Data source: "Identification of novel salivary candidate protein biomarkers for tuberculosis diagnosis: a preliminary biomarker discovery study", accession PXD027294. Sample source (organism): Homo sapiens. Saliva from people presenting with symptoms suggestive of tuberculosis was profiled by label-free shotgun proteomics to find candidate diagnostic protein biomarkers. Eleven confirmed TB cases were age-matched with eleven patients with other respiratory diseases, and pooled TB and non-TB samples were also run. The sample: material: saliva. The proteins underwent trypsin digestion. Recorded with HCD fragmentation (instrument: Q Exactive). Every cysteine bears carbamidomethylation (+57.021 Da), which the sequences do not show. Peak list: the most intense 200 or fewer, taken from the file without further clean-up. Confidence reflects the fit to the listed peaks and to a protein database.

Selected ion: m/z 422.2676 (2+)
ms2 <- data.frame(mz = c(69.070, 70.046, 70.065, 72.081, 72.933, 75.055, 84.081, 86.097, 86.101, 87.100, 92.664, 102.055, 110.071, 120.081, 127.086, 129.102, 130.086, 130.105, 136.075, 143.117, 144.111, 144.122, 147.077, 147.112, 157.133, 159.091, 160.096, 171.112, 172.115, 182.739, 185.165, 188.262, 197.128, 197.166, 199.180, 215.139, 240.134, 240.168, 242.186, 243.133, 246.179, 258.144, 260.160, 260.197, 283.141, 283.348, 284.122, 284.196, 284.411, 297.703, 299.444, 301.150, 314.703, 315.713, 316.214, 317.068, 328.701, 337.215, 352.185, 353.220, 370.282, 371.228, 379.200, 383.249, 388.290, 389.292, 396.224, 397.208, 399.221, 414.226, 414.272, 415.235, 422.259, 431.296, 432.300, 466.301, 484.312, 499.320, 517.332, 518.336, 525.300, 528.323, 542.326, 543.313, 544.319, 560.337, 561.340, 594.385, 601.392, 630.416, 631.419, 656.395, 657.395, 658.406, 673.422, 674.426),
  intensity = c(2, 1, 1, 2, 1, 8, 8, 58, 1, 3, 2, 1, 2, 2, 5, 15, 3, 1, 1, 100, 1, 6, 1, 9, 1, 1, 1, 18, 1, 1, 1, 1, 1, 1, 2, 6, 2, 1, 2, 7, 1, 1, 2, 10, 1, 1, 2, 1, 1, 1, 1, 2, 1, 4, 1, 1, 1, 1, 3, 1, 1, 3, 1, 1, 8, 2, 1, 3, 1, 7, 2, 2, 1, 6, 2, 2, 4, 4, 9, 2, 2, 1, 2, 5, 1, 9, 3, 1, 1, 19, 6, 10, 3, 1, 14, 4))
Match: GILEK(+43.01)LK [good, 85%]
Formula: C38H70N10O11 | Explained intensity: 69% | Backbone bonds with an ion: 5 of 6 | Stretches of unproven order: G1-I2
Assignments: 147.112 is y1+, 260.197 is y2+, 431.296 is y3+, 560.337 is y4+, 673.422 is y5+, 337.215 is y5++, 171.112 is b2+, 284.196 is b3+, 129.102 is y1-H2O+, 130.086 is y1-NH3+, 242.186 is y2-H2O+, 414.272 is y3-NH3+, 542.326 is y4-H2O+, 543.313 is y4-NH3+, 656.395 is y5-NH3+, 328.701 is y5-NH3++, 143.117 is a2+, 215.139 is LE-CO internal, 243.133 is LE internal, 283.141 is EK(+43.01)-H2O internal, 301.150 is EK(+43.01) internal, 84.081 is K-NH3 immonium, 86.097 is L/I immonium, 102.055 is E immonium, 87.100 is L/I immonium 13C, 130.105 is y1-H2O+ 13C, 144.122 is a2+ 13C, 172.115 is b2+ 13C, 432.300 is y3+ 13C, 544.319 is y4-NH3+ 13C, 561.340 is y4+ 13C, 657.395 is y5-NH3+ 13C, 674.426 is y5+ 13C